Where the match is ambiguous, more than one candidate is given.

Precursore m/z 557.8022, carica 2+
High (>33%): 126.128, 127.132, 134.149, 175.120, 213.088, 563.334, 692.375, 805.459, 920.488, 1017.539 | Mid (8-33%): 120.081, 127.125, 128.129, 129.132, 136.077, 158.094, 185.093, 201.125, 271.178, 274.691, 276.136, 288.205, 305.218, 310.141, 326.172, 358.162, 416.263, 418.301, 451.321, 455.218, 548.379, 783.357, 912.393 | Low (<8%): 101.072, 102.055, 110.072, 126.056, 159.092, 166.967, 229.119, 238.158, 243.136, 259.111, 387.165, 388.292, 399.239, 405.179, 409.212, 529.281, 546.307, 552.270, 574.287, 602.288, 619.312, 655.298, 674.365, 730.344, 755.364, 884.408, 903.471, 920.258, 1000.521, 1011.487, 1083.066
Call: PPDIEFQIR
Probability correct: 0.99
Precursor error: +7.2 ppm | Matched intensity: 65% | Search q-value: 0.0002 | Specificity: one end was not made by the enzyme
Peak annotations:
920.488: y7
805.459: y6
1017.539: y8
213.088: PD internal
692.375: y5
563.334: y4
175.120: y1
185.093: PD-CO internal
120.081: Imm-F
455.218: PDIE internal
326.172: PDI internal
201.125: DI-CO internal
276.136: FQ internal
271.178: y2-NH3
310.141: b3
288.205: y2
358.162: DIE internal
416.263: y3
158.094: y1-NH3
674.365: y5-H2O
101.072: Imm-Q
405.179: EFQ internal
229.119: DI internal
546.307: y4-NH3
552.270: b5
102.055: Imm-E
399.239: y3-NH3
730.344: PDIEFQ internal
243.136: IE internal
602.288: PDIEF internal
1000.521: y8-NH3

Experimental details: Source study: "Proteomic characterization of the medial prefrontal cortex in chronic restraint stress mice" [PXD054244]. Organism: Mus musculus. Sample conditions: material: medial prefrontal cortex. Enzyme used for proteolysis: trypsin. Tandem mass spectra were obtained on Orbitrap Fusion Lumos.